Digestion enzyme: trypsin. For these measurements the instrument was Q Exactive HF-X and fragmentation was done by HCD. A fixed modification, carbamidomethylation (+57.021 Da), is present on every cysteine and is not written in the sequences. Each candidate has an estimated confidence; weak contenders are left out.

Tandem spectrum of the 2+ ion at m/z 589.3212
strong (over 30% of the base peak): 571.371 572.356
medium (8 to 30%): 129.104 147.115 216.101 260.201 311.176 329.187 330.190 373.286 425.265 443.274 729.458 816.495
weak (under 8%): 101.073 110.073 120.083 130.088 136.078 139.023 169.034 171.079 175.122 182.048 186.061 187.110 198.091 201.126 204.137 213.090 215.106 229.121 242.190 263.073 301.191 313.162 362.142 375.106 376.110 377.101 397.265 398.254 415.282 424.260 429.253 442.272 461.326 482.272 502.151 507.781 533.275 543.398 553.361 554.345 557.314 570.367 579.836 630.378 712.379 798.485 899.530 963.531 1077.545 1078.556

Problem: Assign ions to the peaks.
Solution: y1-H2O = 129.10, y1-NH3 = 130.09, y1 = 147.12, a2 = 187.11, b2 = 215.11, y2-H2O = 242.19, y2 = 260.20, b3 = 362.14, y3 = 373.29, y9++ = 482.27, y5 = 543.40, y7 = 729.46, y8-H2O = 798.49, y8 = 816.50, y9-CH4SO = 899.53, y9 = 963.53, y10 = 1078.56

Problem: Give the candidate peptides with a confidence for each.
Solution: VDM(ox)SGEGIILK (high, 99%)